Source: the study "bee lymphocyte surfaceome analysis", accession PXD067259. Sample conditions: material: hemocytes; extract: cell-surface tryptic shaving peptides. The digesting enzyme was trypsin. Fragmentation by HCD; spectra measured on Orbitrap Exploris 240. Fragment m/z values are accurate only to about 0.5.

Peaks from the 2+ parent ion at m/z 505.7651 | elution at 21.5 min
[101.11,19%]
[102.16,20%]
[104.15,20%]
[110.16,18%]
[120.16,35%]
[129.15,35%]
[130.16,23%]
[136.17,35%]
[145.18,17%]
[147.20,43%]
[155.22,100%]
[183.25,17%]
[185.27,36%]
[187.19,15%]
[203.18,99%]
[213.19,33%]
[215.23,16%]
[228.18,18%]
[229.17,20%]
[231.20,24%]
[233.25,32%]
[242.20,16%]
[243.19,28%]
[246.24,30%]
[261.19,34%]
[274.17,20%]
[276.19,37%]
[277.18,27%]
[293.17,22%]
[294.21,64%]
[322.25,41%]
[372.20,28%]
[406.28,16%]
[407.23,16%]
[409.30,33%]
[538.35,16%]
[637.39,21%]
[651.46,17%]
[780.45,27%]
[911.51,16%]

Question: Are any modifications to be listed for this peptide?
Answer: Nope.

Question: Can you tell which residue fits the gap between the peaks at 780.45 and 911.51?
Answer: A gap of 131.06 fits methionine (M), residue mass 131.04.

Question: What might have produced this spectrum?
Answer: VMEIEYVK (confidence 99%)

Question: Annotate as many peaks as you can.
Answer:
104.15 immonium M
129.15 y1-H2O
136.17 immonium Y
147.20 y1
203.18 a2
213.19 b2-H2O
228.18 y2-H2O
229.17 y2-NH3
231.20 b2
246.24 y2
409.30 y3
538.35 y4
651.46 y5
780.45 y6
911.51 y7

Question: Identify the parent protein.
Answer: Protein phosphatase PP2A regulatory subunit A (726088, A0A7M7GPT1), residues 197 to 204.

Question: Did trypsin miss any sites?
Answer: There are none.

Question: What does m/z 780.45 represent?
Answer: That peak, m/z 780.45, is y6: the last 6 residues (EIEYVK), charge 1+.